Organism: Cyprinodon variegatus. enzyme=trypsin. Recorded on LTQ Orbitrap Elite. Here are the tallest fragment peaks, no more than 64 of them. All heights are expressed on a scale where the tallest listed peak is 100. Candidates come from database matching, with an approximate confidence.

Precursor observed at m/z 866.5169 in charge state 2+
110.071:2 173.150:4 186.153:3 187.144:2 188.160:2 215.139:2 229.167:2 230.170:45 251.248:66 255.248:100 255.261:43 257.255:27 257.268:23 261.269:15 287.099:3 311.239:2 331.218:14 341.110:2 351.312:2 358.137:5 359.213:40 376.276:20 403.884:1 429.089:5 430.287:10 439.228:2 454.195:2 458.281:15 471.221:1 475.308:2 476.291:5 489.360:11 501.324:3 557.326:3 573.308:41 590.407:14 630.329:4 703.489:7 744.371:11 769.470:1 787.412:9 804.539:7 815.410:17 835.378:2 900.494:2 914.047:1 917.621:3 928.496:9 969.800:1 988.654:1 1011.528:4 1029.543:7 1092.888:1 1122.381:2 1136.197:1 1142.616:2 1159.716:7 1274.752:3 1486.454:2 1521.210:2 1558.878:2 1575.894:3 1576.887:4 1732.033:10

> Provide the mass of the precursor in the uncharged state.
First m/z − 1.00728, then × 2: 1731.019 Da.

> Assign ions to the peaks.
230.17 whole tag
287.10 int. N[Deamidated]GN
331.22 a1
358.14 int. N[Deamidated]GNA
359.21 b1
376.28 y1
430.29 a2
458.28 b2
489.36 y2
573.31 b3
590.41 y3
630.33 b4
703.49 y4
744.37 b5
787.41 a6
804.54 y5
815.41 b6
900.49 a7
917.62 y6
928.50 b7
988.65 y7
1011.53 b8-H2O
1029.54 b8
1142.62 b9
1159.72 y9
1274.75 y10
1732.03 parent

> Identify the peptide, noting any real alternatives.
[TMT6plex]-EVN[Deamidated]GNALTLTLK[TMT6plex]
Conf.: very high

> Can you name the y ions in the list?
y1, y2, y3, y4, y5, y6, y7, y9 and y10.

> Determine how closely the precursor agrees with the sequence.
The calculated m/z equals 866.5165; accordingly, the error equals +0.5 ppm.

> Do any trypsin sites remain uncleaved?
Zero.